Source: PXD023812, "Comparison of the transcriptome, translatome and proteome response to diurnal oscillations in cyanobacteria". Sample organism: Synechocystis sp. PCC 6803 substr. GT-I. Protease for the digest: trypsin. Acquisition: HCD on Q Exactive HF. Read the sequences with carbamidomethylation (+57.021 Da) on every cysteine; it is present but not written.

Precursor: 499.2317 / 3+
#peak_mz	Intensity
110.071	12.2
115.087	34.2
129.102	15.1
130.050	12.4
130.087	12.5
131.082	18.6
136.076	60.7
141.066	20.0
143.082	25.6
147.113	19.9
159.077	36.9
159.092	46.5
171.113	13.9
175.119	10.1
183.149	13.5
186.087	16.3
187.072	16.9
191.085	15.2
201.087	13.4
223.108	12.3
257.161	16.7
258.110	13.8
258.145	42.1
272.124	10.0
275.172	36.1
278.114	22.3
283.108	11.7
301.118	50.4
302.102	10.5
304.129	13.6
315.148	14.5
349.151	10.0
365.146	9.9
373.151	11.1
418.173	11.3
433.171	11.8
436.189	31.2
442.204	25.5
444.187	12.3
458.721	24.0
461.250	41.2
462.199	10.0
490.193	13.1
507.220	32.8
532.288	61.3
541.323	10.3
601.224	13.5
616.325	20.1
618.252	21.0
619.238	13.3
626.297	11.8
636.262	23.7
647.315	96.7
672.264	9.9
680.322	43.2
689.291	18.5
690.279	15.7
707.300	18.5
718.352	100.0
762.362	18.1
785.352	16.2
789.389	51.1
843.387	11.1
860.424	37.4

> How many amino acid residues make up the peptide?
14 residues long.

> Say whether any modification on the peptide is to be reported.
No modification to report.

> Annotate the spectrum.
147.113,y(1) +K
275.172,y(2) +Q
461.250,y(3) +W
532.288,y(4) +A
647.315,y(5) +D
718.352,y(6) +A
789.389,y(7) +A
860.424,y(8) +A
159.077,b(2) +AS
507.220,b(5) +YNA
636.262,b(6) +E
707.300,b(7) +A
129.102,y(1)-H2O
130.087,y(1)-NH3
257.161,y(2)-H2O
258.145,y(2)-NH3
141.066,b(2)-H2O
304.129,b(3)-H2O
418.173,b(4)-H2O
490.193,b(5)-NH3
618.252,b(6)-H2O
619.238,b(6)-NH3
689.291,b(7)-H2O
690.279,b(7)-NH3
131.082,a(2)
115.087,int(AA-CO)
143.082,int(AA)
186.087,int(NA)
187.072,int(AD)
201.087,int(AE)
258.110,int(AAD)
272.124,int(AEA)
278.114,int(YN)
315.148,int(WQ)
349.151,int(YNA)
365.146,int(SYN)
373.151,int(DAW)
444.187,int(ADAW)
136.076,Y immonium
159.092,W immonium

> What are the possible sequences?
ASYNAEAAADAWQK, 0.99